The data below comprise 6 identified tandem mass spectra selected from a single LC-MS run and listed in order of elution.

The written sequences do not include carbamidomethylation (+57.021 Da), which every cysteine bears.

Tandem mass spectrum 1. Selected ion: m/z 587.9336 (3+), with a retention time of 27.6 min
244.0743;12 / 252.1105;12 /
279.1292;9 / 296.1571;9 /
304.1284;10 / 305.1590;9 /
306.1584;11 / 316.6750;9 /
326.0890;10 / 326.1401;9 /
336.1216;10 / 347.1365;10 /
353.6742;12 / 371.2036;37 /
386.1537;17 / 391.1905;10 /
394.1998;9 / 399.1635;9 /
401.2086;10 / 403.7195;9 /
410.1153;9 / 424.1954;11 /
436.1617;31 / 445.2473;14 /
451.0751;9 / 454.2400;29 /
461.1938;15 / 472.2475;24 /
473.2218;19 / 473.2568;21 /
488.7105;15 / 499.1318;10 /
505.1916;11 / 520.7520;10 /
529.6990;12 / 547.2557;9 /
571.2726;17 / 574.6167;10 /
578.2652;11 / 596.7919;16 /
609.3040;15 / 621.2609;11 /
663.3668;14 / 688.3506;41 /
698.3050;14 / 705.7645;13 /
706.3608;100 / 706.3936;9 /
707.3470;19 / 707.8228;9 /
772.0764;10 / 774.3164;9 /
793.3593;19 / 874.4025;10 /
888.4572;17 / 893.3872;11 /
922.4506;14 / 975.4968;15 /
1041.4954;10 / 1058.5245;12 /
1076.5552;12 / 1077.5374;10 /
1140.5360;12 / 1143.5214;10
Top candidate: CQFWTSM(ox)VPHTHSK [90%]
Share of listed intensity explained: 39%
Matched peaks:
y6: 706.3608
y6-H2O: 688.3506
y3: 371.2036
b3: 436.1617
y4-H2O: 454.2400
y4: 472.2475
int(PHTH): 473.2218
y8-CH4SO: 888.4572
y5: 609.3040
y9-CH4SO: 975.4968
y10: 1140.5360
int(TSM(ox)): 336.1216
y5-H2O++: 296.1571
y5++: 305.1590

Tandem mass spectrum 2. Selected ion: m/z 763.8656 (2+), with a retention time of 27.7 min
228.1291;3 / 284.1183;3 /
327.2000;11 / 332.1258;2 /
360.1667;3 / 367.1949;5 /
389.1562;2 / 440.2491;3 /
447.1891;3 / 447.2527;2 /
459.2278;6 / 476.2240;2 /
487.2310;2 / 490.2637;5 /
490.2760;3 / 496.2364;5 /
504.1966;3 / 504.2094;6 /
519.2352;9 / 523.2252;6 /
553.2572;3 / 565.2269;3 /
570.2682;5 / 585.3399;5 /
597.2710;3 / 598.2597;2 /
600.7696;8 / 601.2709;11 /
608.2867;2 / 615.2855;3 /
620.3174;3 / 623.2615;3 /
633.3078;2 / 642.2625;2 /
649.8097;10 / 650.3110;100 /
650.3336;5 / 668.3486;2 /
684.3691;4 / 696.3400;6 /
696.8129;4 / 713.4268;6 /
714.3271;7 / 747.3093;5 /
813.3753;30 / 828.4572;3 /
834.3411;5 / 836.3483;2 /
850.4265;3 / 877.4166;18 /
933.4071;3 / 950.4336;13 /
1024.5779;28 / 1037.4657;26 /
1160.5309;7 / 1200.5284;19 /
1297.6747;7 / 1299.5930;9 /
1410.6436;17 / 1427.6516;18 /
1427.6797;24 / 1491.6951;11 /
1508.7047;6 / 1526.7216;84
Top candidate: VQVYSHYPGEYGK [99%]
Share of listed intensity explained: 68%
Matched peaks:
y6: 650.3110
precursor: 1526.7216
y7: 813.3753
y9: 1037.4657
y10: 1200.5284
b7: 877.4166
y12: 1427.6516
y12-NH3: 1410.6436
y8: 950.4336
b3: 327.2000
y10++ iso1: 601.2709
y11: 1299.5930
y9++: 519.2352
y10++: 600.7696
y12++: 714.3271
b10: 1160.5309
int(PGEYG): 504.2094
b6-H2O: 696.3400
b4: 490.2637
y3: 367.1949
y4: 496.2364
y8-NH3: 933.4071
y5: 553.2572
b2: 228.1291
int(VYSH): 487.2310

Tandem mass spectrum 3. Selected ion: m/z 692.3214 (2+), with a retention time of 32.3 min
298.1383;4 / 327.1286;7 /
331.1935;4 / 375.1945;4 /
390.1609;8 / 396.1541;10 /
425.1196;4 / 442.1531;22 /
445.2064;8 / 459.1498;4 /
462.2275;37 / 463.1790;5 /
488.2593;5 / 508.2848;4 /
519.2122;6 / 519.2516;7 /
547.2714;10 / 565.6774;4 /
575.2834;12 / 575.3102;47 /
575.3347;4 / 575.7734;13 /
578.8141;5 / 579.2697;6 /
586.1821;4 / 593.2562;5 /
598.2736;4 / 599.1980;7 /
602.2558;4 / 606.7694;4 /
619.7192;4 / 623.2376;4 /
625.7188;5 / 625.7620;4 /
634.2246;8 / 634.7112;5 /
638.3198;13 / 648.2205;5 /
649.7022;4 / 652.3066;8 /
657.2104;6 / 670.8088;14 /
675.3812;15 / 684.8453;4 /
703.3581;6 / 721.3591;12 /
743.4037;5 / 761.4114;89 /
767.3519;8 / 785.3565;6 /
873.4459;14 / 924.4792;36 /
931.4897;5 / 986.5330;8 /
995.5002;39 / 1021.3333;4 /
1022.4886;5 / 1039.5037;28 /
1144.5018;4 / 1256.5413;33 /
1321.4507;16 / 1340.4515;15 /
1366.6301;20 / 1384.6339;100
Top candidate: ESQDYSVISAER [99%]
Share of listed intensity explained: 39%; From protein: Uncharacterized protein LOC113070271 (LOC113070271, A0A6P6MT94)
Matched peaks:
y7: 761.4114
y5: 575.3102
y4: 462.2275
y8: 924.4792
y9: 1039.5037
b4-H2O: 442.1531
y10-NH3++: 575.7734
y10-H2O++: 575.2834
y4-NH3: 445.2064
b3-H2O: 327.1286
y9-NH3: 1022.4886
y7-H2O: 743.4037
b5: 623.2376
y3: 375.1945

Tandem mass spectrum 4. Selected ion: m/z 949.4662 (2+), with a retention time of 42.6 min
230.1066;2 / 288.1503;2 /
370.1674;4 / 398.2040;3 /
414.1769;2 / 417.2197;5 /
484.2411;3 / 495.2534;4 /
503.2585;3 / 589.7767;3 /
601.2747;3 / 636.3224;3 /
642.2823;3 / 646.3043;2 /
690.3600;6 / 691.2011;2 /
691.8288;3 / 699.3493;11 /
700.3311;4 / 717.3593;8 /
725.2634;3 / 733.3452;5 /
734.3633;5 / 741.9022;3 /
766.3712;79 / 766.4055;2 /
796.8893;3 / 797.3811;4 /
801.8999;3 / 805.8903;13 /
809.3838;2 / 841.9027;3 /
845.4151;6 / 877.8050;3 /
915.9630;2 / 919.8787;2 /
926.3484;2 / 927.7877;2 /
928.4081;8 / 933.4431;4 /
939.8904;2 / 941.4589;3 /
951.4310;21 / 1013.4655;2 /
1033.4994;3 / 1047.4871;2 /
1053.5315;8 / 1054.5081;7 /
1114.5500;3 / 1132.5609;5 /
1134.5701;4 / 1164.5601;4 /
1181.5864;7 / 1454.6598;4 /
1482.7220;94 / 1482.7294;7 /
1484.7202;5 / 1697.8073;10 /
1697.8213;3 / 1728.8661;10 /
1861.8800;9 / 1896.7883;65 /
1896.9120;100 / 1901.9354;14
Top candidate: TVSQPGFQTSVPGQSSYK [90%]
Share of listed intensity explained: 46%; From protein: Mediator of RNA polymerase II transcription subunit 15-like (LOC113096971, A0A6P6P9U1)
Matched peaks:
y14: 1482.7220
y7: 766.3712
y15++: 805.8903
b7-H2O: 699.3493
y16: 1697.8073
y10: 1053.5315
b7: 717.3593
y11: 1181.5864
b8: 845.4151
b15-NH3: 1484.7202
b11: 1132.5609
y14-NH3++: 733.3452
b5-H2O: 495.2534
y15-NH3++: 797.3811
b7-NH3: 700.3311
y11-NH3: 1164.5601
b10: 1033.4994
y15-H2O++: 796.8893
b11-H2O: 1114.5500
y4: 484.2411
b4-H2O: 398.2040
b3: 288.1503

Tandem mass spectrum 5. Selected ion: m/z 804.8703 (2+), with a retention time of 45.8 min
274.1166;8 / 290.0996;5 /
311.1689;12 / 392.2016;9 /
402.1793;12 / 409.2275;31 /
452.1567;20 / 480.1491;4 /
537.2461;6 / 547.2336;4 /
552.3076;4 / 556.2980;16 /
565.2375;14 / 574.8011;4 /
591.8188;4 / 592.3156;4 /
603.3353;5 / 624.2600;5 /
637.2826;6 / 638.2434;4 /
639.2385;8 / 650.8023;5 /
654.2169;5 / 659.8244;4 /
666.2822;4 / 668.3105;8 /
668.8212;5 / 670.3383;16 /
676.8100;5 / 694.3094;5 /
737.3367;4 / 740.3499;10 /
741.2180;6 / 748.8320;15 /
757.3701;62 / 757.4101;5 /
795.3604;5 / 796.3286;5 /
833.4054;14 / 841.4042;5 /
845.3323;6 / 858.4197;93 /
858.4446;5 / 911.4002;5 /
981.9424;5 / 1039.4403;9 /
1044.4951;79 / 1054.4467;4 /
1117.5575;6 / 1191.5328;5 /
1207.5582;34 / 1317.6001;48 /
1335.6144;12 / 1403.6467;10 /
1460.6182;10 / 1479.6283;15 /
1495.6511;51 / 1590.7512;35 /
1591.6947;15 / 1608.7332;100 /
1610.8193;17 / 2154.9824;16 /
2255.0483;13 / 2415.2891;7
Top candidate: ICQYWTSNFPHR [99%]
Share of listed intensity explained: 65%; From protein: Prothrombin (LOC113051457, A0A6P6KH95)
Matched peaks:
precursor: 1608.7332
y7: 858.4197
y8: 1044.4951
y6: 757.3701
y11: 1495.6511
y10-H2O: 1317.6001
y9: 1207.5582
y3: 409.2275
int(CQY): 452.1567
y4: 556.2980
y5: 670.3383
b4: 565.2375
y10: 1335.6144
b3: 402.1793
y6-NH3: 740.3499
y3-NH3: 392.2016
b2: 274.1166
y10++: 668.3105
a4: 537.2461
b4-H2O: 547.2336

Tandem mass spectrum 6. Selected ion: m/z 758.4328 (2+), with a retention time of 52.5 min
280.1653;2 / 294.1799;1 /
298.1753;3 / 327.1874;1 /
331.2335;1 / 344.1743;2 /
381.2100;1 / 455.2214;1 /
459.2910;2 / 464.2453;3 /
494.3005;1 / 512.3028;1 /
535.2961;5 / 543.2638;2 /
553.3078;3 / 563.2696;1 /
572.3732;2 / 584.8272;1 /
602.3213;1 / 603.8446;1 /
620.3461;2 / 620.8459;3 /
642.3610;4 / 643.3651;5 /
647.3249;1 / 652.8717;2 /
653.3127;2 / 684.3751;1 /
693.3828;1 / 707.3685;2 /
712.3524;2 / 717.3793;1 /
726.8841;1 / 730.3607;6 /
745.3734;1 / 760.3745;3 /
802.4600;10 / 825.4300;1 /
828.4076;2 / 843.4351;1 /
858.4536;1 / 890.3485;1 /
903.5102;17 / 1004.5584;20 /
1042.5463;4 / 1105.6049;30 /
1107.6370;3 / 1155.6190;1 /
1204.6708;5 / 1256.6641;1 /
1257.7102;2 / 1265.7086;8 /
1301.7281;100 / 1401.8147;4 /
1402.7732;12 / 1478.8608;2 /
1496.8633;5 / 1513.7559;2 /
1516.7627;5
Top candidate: ITPVTTTTEIQAIK [99%]
Share of listed intensity explained: 70%; From protein: Uncharacterized protein LOC113119332 (LOC113119332, A0A6P6RH36)
Matched peaks:
y12: 1301.7281
y10: 1105.6049
y9: 1004.5584
y8: 903.5102
y13: 1402.7732
y7: 802.4600
y11: 1204.6708
y12-H2O++: 642.3610
int(TPV): 298.1753
y10++: 553.3078
y4: 459.2910
int(TPV-H2O): 280.1653
y5: 572.3732
b3-H2O: 294.1799
y3: 331.2335
b12: 1256.6641
b5-H2O: 494.3005
y13-NH3++: 693.3828
b5: 512.3028

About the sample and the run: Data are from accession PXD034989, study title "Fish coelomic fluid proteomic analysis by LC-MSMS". The sample was digested using trypsin. Instrument used: timsTOF Pro.